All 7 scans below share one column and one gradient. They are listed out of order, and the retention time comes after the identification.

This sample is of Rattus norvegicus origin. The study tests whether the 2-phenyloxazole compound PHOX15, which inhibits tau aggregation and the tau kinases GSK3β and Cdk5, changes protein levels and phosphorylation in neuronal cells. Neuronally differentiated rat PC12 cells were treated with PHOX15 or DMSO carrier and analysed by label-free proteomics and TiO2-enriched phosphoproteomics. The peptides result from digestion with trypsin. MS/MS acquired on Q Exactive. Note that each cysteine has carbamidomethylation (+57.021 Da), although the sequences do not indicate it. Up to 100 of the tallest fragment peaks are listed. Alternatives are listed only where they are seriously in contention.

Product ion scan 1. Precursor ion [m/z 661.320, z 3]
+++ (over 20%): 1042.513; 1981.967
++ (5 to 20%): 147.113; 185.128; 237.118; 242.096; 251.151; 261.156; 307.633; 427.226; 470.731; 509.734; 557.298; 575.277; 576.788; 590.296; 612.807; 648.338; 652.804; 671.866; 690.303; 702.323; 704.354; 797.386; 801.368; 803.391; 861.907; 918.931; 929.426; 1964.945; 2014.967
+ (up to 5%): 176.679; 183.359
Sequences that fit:
* RTVAEEDQLHLDGQENK, probability 90%
Fragment ions: precursor at 1981.967, b(9) at 1042.513, b(8) at 929.426, b(7) at 801.368, y(7) at 803.391, b(10)^2+ at 590.296, y(6) at 690.303, y(2) at 261.156, b(12)^2+ at 704.354, y(8)^2+ at 470.731, y(1) at 147.113, y(5) at 575.277, b(5) at 557.298
Eluted at 53.5 min

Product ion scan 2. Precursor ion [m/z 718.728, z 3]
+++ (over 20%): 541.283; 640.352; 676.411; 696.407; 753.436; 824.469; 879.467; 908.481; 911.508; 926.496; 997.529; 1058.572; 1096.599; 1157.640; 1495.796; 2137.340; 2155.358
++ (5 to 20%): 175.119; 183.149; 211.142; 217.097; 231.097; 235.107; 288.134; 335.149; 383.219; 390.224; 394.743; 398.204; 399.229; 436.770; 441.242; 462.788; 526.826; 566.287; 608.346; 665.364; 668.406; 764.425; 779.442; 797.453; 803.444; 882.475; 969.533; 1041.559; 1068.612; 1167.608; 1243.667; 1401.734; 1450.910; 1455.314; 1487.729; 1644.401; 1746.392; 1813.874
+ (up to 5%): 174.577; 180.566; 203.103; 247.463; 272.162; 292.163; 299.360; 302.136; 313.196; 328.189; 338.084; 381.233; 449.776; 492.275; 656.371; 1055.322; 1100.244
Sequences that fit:
* TRDLPITEAVFSALVTGHAR, probability 99%
Fragment ions: y(10) at 1058.572, y(9) at 911.508, b(9) at 997.529, b(8) at 926.496, y(5) at 541.283, y(6) at 640.352, b(10) at 1096.599, y(7) at 753.436, b(8)-H2O at 908.481, y(8) at 824.469, b(6) at 696.407, y(11) at 1157.640, y(1) at 175.119, b(13) at 1401.734, int TE at 231.097, b(7)^2+ at 399.229, b(7)-H2O^2+ at 390.224, int FS at 235.107, b(7) at 797.453, a(9) at 969.533, a(6) at 668.406, b(7)-H2O at 779.442, b(11) at 1243.667, int LP at 211.142, int LP-CO at 183.149, y(3) at 383.219, int FS-H2O at 217.097, b(5)-NH3 at 566.287, int TE-CO at 203.103, b(5)^2+ at 292.163, int SAL at 272.162, int TEA at 302.136
Eluted at 111.9 min

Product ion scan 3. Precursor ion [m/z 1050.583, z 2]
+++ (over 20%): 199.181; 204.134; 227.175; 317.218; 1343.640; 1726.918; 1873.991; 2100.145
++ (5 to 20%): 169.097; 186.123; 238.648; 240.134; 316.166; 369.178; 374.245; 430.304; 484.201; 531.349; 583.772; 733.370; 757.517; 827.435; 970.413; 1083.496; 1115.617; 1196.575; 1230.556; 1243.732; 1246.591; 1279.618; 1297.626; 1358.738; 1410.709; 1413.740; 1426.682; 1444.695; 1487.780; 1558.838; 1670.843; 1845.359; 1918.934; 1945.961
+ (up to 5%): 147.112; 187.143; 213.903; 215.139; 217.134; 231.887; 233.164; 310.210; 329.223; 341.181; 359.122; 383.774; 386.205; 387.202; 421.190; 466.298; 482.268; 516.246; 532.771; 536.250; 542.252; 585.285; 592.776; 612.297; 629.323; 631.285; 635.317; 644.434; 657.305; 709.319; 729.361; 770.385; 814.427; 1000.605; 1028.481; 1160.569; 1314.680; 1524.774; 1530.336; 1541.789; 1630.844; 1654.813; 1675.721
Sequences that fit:
* IIFPAAEDKDQDLITIIGK, probability 99%
Fragment ions: y(16) at 1726.918, b(2) at 227.175, a(2) at 199.181, y(3) at 317.218, precursor at 2100.145, y(2) at 204.134, y(17) at 1873.991, b(12) at 1343.640, y(5) at 531.349, y(10) at 1115.617, int PAAED at 484.201, y(14) at 1558.838, int PAA at 240.134, y(7) at 757.517, y(12) at 1358.738, y(4) at 430.304, int PA at 169.097, y(13) at 1487.780, y(11) at 1243.732, b(3) at 374.245, b(15) at 1670.843, int PAAE at 369.178, y(2)-H2O at 186.123, b(15)-NH3^2+ at 827.435, int FPA at 316.166, int IT at 215.139, y(1) at 147.112, int PAAEDK at 612.297, y(9) at 1000.605, int IT-CO at 187.143, int FPAA at 387.202, y(6) at 644.434, int DQD at 359.122, y(14)-NH3 at 1541.789
Eluted at 111.6 min

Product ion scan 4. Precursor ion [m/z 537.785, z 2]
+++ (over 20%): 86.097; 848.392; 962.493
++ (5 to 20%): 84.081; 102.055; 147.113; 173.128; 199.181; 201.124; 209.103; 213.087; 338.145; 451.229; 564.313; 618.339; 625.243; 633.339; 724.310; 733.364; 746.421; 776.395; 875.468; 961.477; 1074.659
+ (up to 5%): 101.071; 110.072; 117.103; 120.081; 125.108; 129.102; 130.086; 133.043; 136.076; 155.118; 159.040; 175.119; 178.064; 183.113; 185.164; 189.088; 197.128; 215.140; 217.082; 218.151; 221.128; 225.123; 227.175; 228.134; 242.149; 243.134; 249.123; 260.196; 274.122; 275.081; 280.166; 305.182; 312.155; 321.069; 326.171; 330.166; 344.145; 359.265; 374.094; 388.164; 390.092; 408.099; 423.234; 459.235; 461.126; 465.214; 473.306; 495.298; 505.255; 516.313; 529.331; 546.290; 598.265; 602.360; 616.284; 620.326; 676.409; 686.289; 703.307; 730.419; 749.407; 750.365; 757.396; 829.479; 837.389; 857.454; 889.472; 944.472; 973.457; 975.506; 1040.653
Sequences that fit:
* ILDDICVAR, probability 99%
Fragment ions: L/I immonium at 86.097, y(7) at 848.392, a(2) at 199.181, y(6) at 733.364, y(5) at 618.339, y(8) at 961.477, y(1) at 175.119, y(4) at 505.255, C(cam) immonium at 133.043, b(2) at 227.175, int LDD at 344.145
Apparently also in the isolation window: AHEILPDLVCCSAK (3+), giving y(1) at 147.113, b(2) at 209.103, y(2) at 218.151, y(3) at 305.182, b(3) at 338.145, b(4) at 451.229, y(4) at 465.214, b(5) at 564.313, y(5) at 625.243, y(6) at 724.310, b(7) at 776.395, b(8) at 889.472
Eluted at 87.0 min

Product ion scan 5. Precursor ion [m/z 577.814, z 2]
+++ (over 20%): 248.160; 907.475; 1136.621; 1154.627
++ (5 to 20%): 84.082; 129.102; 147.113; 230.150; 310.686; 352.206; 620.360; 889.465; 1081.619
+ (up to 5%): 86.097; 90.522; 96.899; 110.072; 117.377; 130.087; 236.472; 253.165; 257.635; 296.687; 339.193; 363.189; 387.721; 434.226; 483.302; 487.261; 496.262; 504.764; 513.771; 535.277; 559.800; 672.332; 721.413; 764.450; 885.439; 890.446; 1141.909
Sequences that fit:
* IRGGVHTADTK, probability 90%
Fragment ions: precursor at 1154.627, b(9) at 907.475, y(2) at 248.160, y(1)-H2O at 129.102, y(1) at 147.113, b(6)^2+ at 310.686, b(9)-H2O at 889.465, y(2)-H2O at 230.150, K-NH3 immonium at 84.082, b(7)-H2O^2+ at 352.206, b(6) at 620.360, b(10)^2+ at 504.764, y(4) at 434.226, b(5) at 483.302, y(3) at 363.189, y(5) at 535.277, y(1)-NH3 at 130.087, y(9) at 885.439, b(2)-NH3 at 253.165, H immonium at 110.072, b(8)-H2O^2+ at 387.721, b(9)-NH3 at 890.446, b(7) at 721.413, y(6) at 672.332, L/I immonium at 86.097
Eluted at 32.6 min

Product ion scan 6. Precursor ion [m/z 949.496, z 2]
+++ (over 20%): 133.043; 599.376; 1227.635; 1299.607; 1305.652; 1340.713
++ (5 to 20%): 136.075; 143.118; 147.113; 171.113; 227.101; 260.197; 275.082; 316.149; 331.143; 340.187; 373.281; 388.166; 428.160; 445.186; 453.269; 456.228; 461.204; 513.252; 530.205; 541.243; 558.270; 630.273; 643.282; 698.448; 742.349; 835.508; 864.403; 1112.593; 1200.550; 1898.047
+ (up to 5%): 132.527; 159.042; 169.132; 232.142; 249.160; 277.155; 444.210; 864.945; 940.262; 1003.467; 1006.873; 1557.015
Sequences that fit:
* GICNLLDNYHVPELIK, probability 99%
Fragment ions: y(5) at 599.376, y(11) at 1340.713, b(11) at 1299.607, C(cam) immonium at 133.043, y(10) at 1227.635, int CN at 275.082, y(1) at 147.113, Y immonium at 136.075, b(10) at 1200.550, b(3) at 331.143, int PEL at 340.187, a(2) at 143.118, y(2) at 260.197, int ICN at 388.166, y(7) at 835.508, y(6) at 698.448, b(5)-NH3 at 541.243, y(3) at 373.281, b(5) at 558.270, int PELI at 453.269, int PE at 227.101, b(4) at 445.186, b(4)-NH3 at 428.160, b(2) at 171.113
Eluted at 112.0 min

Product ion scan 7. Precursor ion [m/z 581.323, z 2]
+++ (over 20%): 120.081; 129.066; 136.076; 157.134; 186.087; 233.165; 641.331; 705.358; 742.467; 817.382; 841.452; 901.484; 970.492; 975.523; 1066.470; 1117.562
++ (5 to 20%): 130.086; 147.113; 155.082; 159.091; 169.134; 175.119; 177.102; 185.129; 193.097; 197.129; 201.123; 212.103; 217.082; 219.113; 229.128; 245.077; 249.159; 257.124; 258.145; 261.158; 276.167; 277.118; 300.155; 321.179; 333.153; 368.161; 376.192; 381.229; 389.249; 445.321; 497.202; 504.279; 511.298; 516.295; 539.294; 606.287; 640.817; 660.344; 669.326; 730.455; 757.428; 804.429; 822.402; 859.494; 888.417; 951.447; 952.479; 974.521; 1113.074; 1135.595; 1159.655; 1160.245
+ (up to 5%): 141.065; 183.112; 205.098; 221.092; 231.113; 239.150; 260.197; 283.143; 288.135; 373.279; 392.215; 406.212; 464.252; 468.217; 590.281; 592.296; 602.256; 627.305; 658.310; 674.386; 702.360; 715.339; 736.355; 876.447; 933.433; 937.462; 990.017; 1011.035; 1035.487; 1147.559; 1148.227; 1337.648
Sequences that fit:
* LFPVVEAMQK, probability 99%
Fragment ions: F immonium at 120.081, y(8) at 901.484, y(6) at 705.358, a(2) at 233.165, y(1) at 147.113, y(2)-NH3 at 258.145, y(1)-NH3 at 130.086, y(7) at 804.429, b(2) at 261.158, y(5) at 606.287, int VEA at 300.155, y(3) at 406.212
Apparently also in the isolation window: GAGAFGYFEVTHDITR (3+), giving b(2) at 129.066, y(1) at 175.119, b(3) at 186.087, b(4) at 257.124, y(2) at 276.167, y(3) at 389.249, y(4) at 504.279, y(7) at 841.452, y(8) at 970.492, y(9) at 1117.562, y(11) at 1337.648
Eluted at 98.7 min